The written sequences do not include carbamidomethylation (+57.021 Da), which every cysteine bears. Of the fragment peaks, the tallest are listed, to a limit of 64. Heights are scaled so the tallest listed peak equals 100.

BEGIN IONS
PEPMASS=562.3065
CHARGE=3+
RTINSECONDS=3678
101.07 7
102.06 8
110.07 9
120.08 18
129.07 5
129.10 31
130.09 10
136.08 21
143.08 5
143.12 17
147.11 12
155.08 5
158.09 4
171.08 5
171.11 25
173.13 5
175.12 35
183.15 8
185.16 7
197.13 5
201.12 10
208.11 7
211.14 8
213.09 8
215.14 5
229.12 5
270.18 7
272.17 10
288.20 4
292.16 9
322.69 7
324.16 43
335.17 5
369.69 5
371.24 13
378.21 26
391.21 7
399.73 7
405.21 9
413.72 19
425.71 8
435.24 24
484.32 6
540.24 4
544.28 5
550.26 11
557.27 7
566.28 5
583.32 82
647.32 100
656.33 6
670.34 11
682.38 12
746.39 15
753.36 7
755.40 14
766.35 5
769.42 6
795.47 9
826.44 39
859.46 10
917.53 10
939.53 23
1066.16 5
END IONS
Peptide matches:
1. VAVKDNQALVPDLM[Oxidation]R (99%)
Modified residues: oxidation on M14 | Formula: C72H125N21O23S | Calculated mass: 1683.8978 Da | Precursor mass error: -0.1 ppm | Intensity explained: 67% | Bonds covered: 10 of 14 | Measured neutral mass: 1683.898 Da | Residues the ladder does not order: V1-A2, K4-Q7
Fragment annotation:
ion	m/z
y1	175.12
y3	435.24
y4	550.26
y5	647.32
y5++	324.16
y6	746.39
y7	859.46
b2	171.11
b3	270.18
b7	755.40
b7++	378.21
b8	826.44
b8++	413.72
b9	939.53
b13++	682.38
y1-NH3	158.09
y3-CH4SO	371.24
y5-CH4SO	583.32
y5-CH4SO++	292.16
y7-CH4SO	795.47
b7-NH3++	369.69
b8-NH3++	405.21
a2	143.12
int VP	197.13
int DL-CO	201.12
int PD	213.09
int DL	229.12
Q immonium	101.07

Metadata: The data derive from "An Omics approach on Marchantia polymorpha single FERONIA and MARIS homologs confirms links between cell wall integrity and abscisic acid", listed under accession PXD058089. The sample derives from Marchantia polymorpha. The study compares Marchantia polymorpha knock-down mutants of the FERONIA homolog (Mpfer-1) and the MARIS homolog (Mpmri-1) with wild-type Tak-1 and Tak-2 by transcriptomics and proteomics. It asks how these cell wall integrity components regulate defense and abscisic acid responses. Sample details: run type: fraction series; material: thallus with rhizoids; pooled conditions: Tak-1, Tak-2, Mpfer-1, Mpmri-1; extract: strong cation exchange fractionation; fraction: SCX fraction 8. The peptides come from proteins digested with trypsin. Data were collected with HCD fragmentation on Q Exactive Plus.